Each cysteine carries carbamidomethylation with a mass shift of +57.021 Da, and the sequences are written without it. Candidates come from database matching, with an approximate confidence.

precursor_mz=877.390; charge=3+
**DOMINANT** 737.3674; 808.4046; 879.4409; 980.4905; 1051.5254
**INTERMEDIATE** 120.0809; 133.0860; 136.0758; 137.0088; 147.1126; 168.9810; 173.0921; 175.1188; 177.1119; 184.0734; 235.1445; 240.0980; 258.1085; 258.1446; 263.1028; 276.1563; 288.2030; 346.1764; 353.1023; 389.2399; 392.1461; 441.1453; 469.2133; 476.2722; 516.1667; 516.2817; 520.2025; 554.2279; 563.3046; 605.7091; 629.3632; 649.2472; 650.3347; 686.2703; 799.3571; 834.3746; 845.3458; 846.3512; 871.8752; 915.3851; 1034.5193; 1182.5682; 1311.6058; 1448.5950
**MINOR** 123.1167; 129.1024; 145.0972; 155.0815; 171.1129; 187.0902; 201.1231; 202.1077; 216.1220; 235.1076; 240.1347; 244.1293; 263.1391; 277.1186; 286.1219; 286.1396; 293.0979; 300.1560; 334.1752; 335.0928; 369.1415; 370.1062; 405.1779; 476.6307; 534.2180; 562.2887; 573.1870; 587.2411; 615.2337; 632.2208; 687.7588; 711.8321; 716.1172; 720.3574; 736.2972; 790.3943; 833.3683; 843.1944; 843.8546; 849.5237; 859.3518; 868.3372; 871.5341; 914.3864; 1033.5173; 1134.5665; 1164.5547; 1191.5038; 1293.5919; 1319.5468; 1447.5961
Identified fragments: 147.11 [y1 +K], 276.16 [y2 +E], 389.24 [y3 +L], 476.27 [y4 +S], 563.30 [y5 +S], 650.33 [y6 +S], 737.37 [y7 +S], 808.40 [y8 +A], 879.44 [y9 +A], 980.49 [y10 +T], 1051.53 [y11 +A], 1182.57 [y12 +M], 1311.61 [y13 +E], 1319.55 [b10], 1448.60 [b11 +E], 129.10 [y1-18], 258.14 [y2-18], 790.39 [y8-18], 1033.52 [y11-18], 1164.55 [y12-18], 1293.59 [y13-18], 711.83 [y14-17^2], 145.10 [int AT-28], 155.08 [int AT-18], 171.11 [int VA], 173.09 [int AT], 201.12 [int SL], 235.11 [int DF-28], 240.10 [int EQ-18], 244.13 [int ATA], 258.11 [int EQ], 263.10 [int DF], 277.12 [int FE], 300.16 [int ALD], 392.15 [int DFE], 405.18 [int FEQ], 520.20 [int DFEQ], 534.22 [int FEQE], 120.08 [immonium F], 136.08 [immonium Y]
Match: LCY[+79.9663]VALDFEQEMATAASSSSLEK (highly likely)
Modified residues: phosphorylation on Y3
Formula: C109H173N26O43PS2
Calculated monoisotopic mass: 2629.1329 Da
Cleavages seen: 13 of 22
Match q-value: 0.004

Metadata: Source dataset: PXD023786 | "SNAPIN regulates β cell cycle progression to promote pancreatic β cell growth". Sample origin: Mus musculus. Conditions of this sample: strain: Min6; material: pancreatic beta cell line cells; treatment: anti-Flag pull-down; extract: Flag immunoprecipitation eluate. The digest was prepared with trypsin. Peptides were fragmented with HCD and the spectra were recorded on Orbitrap Fusion Lumos.